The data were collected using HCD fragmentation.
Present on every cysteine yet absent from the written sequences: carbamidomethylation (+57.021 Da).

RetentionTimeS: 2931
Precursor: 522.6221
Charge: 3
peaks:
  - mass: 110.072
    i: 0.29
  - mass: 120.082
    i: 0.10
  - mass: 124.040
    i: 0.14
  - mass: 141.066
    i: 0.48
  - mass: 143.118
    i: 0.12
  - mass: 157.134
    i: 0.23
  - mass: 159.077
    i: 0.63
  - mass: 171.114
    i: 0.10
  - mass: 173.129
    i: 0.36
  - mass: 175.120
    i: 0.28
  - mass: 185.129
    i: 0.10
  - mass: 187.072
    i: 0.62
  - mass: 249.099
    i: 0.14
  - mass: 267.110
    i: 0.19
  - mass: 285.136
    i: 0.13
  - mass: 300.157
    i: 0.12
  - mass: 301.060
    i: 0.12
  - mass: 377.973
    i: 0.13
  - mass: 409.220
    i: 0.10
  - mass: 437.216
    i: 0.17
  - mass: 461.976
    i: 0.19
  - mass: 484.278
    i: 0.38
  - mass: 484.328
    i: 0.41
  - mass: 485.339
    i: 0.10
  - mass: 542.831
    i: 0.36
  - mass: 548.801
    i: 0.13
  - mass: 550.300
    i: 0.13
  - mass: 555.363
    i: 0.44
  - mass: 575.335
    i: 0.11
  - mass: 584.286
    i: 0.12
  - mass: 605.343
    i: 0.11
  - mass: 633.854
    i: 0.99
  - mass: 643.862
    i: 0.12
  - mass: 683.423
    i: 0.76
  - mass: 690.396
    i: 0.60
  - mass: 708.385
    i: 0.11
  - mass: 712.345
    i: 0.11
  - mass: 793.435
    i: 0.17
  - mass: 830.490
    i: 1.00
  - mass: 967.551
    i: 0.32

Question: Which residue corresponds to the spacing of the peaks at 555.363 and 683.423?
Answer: The observed gap, 128.060, agrees with the residue mass of glutamine (Q), 128.059.

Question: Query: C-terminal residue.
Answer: R, that is, arginine.

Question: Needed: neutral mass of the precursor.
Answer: 1564.844 Da. Working: subtract the proton mass 1.00728 from the m/z, then multiply by 3.

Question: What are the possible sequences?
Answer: GELGLEHFQAPLVR, secure, 99%

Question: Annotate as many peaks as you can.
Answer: imm. H at 110.072; imm. F at 120.082; int. LG-CO at 143.118; a2 at 159.077; int. LG at 171.114; y1 at 175.120; b2 at 187.072; int. EH-H2O at 249.099; int. EH at 267.110; int. HF at 285.136; b3 at 300.157; int. GLEH at 437.216; y8++ at 484.278; y4 at 484.328; y9++ at 548.801; y5 at 555.363; y10++ at 605.343; y11++ at 633.854; y6 at 683.423; y12++ at 690.396; y7 at 830.490; y8 at 967.551

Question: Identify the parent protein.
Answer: Opioid growth factor receptor (OGFR, Q9NZT2), residues 221 to 234.

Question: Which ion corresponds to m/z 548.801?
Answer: The signal at m/z 548.801 is annotated y9++: the last 9 residues (EHFQAPLVR), charge 2+.

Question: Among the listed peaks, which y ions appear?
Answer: y1, y4, y5, y6, y7, y8, y9, y10, y11 and y12.

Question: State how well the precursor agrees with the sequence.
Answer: The theoretical m/z is 522.6193, which gives an error of +5.3 ppm.